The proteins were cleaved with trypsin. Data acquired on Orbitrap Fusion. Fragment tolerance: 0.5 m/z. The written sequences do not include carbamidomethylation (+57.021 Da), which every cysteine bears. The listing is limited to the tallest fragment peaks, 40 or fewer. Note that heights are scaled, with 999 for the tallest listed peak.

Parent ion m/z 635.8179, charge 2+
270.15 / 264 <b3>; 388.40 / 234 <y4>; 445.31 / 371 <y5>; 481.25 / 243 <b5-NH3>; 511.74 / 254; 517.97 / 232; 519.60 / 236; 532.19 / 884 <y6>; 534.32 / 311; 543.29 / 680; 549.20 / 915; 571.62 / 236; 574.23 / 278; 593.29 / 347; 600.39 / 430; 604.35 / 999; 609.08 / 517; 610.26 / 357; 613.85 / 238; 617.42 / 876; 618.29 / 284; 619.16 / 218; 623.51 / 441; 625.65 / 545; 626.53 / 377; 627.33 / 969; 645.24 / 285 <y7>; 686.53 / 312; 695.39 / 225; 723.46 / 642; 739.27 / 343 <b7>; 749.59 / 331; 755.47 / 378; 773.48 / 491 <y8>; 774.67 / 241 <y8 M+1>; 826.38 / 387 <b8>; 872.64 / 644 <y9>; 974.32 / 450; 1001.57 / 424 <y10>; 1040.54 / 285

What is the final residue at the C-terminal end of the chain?
Residue: lysine (K).

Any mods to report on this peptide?
Nope.

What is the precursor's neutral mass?
It is 1269.621 Da, since (m/z − 1.00728) × 2 gives that value.

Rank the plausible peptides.
PGDEVQISGPSGK (prob. 99%)

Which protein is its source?
Ferredoxin--NADP reductase, chloroplastic (KP509_39G037900, A0A8T2Q0I3), residues 207 to 219 (not unique: other genes encoding it, 1).

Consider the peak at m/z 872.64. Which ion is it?
m/z 872.64: y9, the last 9 residues (VQISGPSGK), charge 1+.

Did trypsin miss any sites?
None.